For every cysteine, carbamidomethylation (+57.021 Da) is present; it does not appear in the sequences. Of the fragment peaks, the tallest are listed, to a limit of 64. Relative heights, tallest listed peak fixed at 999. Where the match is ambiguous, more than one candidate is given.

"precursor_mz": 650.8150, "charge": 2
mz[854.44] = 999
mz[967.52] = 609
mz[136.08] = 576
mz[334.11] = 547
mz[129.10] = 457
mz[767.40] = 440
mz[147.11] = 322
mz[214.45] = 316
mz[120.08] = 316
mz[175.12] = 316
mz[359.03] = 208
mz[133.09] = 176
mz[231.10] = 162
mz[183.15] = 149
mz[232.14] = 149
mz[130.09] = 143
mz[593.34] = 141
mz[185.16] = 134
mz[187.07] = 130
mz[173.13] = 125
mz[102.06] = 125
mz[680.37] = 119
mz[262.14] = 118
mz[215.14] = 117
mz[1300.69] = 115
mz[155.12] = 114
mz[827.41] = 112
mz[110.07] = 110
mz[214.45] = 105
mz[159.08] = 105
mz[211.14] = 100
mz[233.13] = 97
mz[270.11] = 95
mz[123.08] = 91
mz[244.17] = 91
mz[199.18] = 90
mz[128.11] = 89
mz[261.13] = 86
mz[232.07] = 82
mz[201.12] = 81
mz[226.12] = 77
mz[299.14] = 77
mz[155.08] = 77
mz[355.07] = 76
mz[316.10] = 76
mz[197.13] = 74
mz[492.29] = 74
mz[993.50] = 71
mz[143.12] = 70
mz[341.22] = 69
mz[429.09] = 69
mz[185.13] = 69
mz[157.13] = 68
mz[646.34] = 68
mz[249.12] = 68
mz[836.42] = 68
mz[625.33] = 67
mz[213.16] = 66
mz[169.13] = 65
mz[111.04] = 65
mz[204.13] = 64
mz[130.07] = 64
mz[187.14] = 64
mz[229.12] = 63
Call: DAM[Oxidation]LSSSTFLGR
Assignment confidence: confident, 99%
Also possible: none in contention
Formula: C54H89N15O20S | Cleavages seen: 9 of 11 | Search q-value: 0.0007 | Observed mass: 1299.615 Da
Interpreted peaks: 175.12 is y1; 232.14 is y2; 492.29 is y4; 593.34 is y5; 680.37 is y6; 767.40 is y7; 854.44 is y8; 967.52 is y9; 187.07 is b2; 334.11 is b3; 836.42 is y8-H2O; 270.11 is b3-CH4SO; 316.10 is b3-H2O; 159.08 is a2; 173.13 is internal LS-CO; 201.12 is internal LS; 233.13 is internal M[Oxidation]L-CO; 249.12 is internal TF; 261.13 is internal M[Oxidation]L; 120.08 is immonium F

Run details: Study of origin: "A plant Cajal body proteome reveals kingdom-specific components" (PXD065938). The sample is from Nicotiana benthamiana. Recorded for this sample: material: leaf; extract: streptavidin-enriched biotinylated proteins; treatment: biotin labelling; method: Q Exactive HF, top7; pooled peak list. The enzyme used for digestion was trypsin. Fragments with a clear isotope pattern were recalculated as singly charged ions.